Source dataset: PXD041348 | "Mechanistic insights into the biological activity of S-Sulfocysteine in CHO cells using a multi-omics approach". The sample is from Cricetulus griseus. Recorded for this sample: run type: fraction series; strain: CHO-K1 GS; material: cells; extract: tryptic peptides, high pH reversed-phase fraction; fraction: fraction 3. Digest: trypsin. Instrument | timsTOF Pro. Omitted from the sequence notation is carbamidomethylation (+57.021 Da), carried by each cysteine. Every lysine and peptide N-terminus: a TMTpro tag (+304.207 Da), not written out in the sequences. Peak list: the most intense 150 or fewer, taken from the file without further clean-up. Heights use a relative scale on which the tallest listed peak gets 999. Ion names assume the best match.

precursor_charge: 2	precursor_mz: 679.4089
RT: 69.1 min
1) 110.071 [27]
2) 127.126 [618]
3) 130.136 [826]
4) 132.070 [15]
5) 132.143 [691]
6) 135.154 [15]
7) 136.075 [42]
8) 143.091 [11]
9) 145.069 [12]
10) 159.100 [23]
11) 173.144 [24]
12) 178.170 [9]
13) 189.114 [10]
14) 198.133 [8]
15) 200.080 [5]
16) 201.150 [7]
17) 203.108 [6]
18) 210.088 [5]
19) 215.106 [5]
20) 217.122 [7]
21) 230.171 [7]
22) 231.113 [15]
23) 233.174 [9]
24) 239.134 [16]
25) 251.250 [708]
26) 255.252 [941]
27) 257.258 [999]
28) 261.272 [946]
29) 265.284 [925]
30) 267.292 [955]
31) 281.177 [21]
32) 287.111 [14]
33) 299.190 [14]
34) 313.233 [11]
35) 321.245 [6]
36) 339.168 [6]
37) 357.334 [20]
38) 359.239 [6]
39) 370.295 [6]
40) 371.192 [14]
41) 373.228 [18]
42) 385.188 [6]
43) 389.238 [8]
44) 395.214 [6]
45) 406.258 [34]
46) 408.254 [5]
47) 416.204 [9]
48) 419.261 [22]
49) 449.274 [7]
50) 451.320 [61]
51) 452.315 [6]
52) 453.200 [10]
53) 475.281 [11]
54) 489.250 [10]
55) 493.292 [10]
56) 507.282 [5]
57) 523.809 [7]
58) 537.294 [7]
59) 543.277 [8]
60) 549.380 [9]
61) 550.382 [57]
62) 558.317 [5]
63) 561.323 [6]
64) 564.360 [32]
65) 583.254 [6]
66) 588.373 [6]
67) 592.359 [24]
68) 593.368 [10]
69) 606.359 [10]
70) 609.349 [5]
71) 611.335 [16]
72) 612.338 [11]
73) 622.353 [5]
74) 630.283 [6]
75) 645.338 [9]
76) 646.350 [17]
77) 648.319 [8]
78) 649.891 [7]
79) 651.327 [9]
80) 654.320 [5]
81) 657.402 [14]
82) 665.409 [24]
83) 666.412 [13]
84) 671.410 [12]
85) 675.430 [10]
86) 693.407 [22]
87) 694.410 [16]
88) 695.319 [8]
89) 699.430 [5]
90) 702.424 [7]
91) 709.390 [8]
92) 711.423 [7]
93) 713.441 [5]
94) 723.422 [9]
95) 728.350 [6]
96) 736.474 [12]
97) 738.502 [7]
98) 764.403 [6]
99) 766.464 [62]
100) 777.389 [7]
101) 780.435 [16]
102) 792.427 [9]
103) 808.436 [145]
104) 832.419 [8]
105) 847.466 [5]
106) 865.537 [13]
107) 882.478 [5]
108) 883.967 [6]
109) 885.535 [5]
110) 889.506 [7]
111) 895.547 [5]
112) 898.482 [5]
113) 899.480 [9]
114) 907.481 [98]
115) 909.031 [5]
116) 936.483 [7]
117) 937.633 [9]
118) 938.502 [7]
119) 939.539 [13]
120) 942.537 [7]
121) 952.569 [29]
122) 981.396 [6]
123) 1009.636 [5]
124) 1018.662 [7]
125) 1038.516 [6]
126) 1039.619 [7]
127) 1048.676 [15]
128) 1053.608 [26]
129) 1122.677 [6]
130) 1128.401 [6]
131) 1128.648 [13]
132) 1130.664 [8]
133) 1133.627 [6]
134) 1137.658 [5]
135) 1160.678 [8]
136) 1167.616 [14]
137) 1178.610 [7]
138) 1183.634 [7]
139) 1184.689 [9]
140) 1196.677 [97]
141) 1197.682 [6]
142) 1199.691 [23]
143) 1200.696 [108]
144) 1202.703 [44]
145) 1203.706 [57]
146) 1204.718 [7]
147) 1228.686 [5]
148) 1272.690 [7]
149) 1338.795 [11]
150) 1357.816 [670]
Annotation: 451.320 [y1 +K], 550.382 [y2 +V], 665.409 [y3 +D], 766.464 [y4 +T], 865.537 [y5 +V], 952.569 [y6 +S], 406.258 [b1 +T], 493.292 [b2 +S], 592.359 [b3 +V], 693.407 [b4 +T], 808.436 [b5 +D], 475.281 [b2-H2O], 889.506 [b6-H2O], 564.360 [a3], 780.435 [a5], 1357.816 [p], 127.126 [reporter], 130.136 [reporter], 132.143 [reporter], 135.154 [reporter], 593.368 [b3+i], 666.412 [y3+i], 694.410 [b4+i]
Putative IDs:
* TSVTDVK (prob. 90%)
Mods: only the fixed ones
Chemical formula: C47[13C]14H106N10[15N]4O19
Calculated mass: 1356.8110 Da
Bond coverage: 6 of 6
Order taken from the database: none